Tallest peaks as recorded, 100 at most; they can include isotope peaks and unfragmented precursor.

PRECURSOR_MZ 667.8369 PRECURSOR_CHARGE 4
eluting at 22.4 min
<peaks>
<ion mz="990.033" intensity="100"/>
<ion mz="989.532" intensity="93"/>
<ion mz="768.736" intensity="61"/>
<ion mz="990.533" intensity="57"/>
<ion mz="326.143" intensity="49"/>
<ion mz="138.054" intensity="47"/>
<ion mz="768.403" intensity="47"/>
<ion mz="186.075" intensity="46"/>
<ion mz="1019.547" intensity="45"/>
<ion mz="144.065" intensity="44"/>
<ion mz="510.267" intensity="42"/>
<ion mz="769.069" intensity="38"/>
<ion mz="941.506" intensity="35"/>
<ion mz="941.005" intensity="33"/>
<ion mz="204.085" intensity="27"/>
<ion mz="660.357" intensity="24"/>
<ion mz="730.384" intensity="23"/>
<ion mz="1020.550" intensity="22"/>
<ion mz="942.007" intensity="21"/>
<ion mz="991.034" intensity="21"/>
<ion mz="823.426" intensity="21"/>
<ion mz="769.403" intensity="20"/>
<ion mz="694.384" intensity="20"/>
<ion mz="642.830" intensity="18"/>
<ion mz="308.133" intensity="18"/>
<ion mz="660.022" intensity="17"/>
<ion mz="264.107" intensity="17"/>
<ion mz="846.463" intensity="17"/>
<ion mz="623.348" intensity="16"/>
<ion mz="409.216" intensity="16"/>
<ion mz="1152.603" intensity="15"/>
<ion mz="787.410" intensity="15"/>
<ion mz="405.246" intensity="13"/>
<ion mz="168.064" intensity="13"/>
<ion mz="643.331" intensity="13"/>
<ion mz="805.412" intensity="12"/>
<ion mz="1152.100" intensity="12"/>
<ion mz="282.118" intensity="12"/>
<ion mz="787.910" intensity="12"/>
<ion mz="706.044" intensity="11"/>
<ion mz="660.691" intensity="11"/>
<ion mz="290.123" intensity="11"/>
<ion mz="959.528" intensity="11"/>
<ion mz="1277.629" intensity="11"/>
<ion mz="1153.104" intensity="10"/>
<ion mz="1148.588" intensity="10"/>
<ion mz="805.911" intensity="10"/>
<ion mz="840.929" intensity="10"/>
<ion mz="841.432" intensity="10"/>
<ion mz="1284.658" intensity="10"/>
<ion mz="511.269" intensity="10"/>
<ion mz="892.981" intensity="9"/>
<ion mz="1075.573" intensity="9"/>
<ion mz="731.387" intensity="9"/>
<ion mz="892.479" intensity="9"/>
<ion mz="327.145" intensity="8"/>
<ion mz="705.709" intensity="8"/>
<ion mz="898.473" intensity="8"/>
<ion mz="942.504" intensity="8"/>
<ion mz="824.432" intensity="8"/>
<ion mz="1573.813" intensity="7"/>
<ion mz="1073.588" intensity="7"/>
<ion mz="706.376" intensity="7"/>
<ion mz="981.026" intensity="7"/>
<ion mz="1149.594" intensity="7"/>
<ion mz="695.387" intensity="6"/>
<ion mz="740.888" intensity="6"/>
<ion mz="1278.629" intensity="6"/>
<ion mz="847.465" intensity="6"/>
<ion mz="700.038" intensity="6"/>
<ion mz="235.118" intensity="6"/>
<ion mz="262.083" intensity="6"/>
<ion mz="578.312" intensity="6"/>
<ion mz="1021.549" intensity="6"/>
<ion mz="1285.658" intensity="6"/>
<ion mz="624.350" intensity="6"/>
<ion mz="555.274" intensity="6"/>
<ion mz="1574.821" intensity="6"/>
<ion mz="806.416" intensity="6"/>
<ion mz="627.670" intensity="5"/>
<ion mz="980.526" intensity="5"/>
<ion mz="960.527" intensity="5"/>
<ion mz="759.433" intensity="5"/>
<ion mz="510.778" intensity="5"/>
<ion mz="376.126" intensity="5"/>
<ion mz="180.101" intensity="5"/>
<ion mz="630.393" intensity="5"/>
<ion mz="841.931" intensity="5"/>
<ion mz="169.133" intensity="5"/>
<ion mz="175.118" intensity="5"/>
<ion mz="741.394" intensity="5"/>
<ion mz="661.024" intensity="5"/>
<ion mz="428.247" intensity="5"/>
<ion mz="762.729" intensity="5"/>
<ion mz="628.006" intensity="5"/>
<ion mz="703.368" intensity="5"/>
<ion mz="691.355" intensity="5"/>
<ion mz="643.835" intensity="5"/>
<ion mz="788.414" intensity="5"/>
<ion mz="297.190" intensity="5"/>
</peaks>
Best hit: STHPPPLPAKEEPVEALTFSR, carrying O-linked sugar of composition HexNAc1Hex1 (+365.132 Da) at an undetermined site [90%]
Annotated peaks:
- y18++ M+1, 990.03
- y18++, 989.53
- Y0+++ M+1, 768.74
- y18++ M+2, 990.53
- b3+, 326.14
- oxonium HexNAc fragment, 138.05
- Y0+++, 768.40
- oxonium HexNAc-H2O, 186.08
- y9+, 1019.55
- oxonium HexNAc fragment, 144.07
- y4+, 510.27
- Y0+++ M+2, 769.07
- y17++ M+1, 941.51
- y17++, 941.01
- oxonium HexNAc, 204.09
- y18+++ M+1, 660.36
- b7+, 730.38
- y9+ M+1, 1020.55
- y17++ M+2, 942.01
- y18++ M+3, 991.03
- y7+, 823.43
- Y0+++ M+3, 769.40
- y6+, 694.38
- b12++, 642.83
- b3-H2O+, 308.13
- y18+++, 660.02
- y5+, 623.35
- y3+, 409.22
- Y0++ M+1, 1152.60
- y14++, 787.41
- int(PPPL), 405.25
- oxonium HexNAc-2H2O, 168.06
- b12++ M+1, 643.33
- b15++, 805.41
- Y0++, 1152.10
- y14++ M+1, 787.91
- y19+++ M+1, 706.04
- y18+++ M+2, 660.69
- y11+, 1277.63
- Y0++ M+2, 1153.10
- y10+, 1148.59
- b15++ M+1, 805.91
- b16++, 840.93
- b16++ M+1, 841.43
- b12+, 1284.66
- y4+ M+1, 511.27
- y16++ M+1, 892.98
- b7+ M+1, 731.39
- y16++, 892.48
- b3+ M+1, 327.15
- y19+++, 705.71
- b9+, 898.47
- y17++ M+3, 942.50
- y7+ M+1, 824.43
- y14+, 1573.81
- y19+++ M+2, 706.38
- y18-H2O++ M+1, 981.03
- y10+ M+1, 1149.59
- y6+ M+1, 695.39
- b14++, 740.89
- y11+ M+1, 1278.63
- int(HP), 235.12
- b11++, 578.31
- y9+ M+2, 1021.55
- b12+ M+1, 1285.66
- y5+ M+1, 624.35
- int(PAKEE), 555.27
- y14+ M+1, 1574.82
- b15++ M+2, 806.42
- y17+++, 627.67
- y18-H2O++, 980.53
- b16++ M+2, 841.93
- y1+, 175.12
- b14++ M+1, 741.39
- y18+++ M+3, 661.02
- y17+++ M+1, 628.01
- y12++, 703.37
- b13++, 691.36
- b12++ M+2, 643.84
- y14++ M+2, 788.41
- int(PAK), 297.19

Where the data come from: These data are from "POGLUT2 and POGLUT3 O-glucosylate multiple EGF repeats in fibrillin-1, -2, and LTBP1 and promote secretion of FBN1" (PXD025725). Sample from Homo sapiens. Conditions of this sample: strain: HEK293T; material: recombinant protein purified from conditioned medium; genotype: wild type; protein: LTBP1. The digesting enzyme was trypsin. How were the spectra acquired? On Q Exactive, using HCD.